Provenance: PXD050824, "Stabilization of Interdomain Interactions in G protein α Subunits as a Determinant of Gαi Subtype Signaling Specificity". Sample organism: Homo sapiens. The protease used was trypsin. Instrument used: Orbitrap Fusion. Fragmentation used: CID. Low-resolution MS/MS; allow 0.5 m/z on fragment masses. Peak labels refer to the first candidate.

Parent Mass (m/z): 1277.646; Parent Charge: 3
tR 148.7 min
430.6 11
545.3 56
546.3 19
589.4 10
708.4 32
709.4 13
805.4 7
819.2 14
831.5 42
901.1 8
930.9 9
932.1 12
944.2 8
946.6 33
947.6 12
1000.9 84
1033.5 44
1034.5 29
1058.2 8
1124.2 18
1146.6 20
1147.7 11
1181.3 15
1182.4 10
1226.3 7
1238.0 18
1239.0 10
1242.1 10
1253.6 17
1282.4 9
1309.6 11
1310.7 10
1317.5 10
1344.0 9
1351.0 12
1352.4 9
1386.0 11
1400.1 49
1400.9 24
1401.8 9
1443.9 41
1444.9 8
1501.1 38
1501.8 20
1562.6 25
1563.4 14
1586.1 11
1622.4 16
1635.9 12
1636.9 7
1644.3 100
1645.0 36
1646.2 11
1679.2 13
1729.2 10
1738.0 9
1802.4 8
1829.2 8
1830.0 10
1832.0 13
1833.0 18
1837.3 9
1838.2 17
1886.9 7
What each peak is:
589.4 y3 +NVK(+229.16)
831.5 y5 +LE
946.6 y6 +D
1636.9 y10
819.2 y10 2+
1886.9 y12 +SY
944.2 y12 2+
1000.9 y13 2+ +L
1058.2 y14 2+ +D
1400.1 y19 2+
1562.6 y22 2+ +PID
1644.3 y23 2+ +Y
545.3 b3 +(+229.16)-AED
708.4 b4 +Y
805.4 b5 +P
1033.5 b7 +ID
1146.6 b8 +L
1309.6 b9 +Y
1386.0 b19 2+
1501.1 b21 2+ +DD
1679.2 b24 2+ +LEN
546.3 b3 M+1
709.4 b4 M+1
947.6 y6 M+1
1034.5 b7 M+1
1147.7 b8 M+1
1310.7 b9 M+1
Suggested sequence: (+229.16)-AEDYPIDLYYLMDLSYSMK(+229.16)DDLENVK(+229.16)
P(correct): 0.99
Could also be: none close
Chemical formula: C165[13C]12H271N32[15N]3O54S2
Monoisotopic mass: 3829.9291 Da
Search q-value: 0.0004
Neutral mass: 3829.916 Da
Order not fixed by the main ion series: A1-D3, I6-D7, Y10-M12, S15-Y16, S17-K19, L22-E23, V25-K26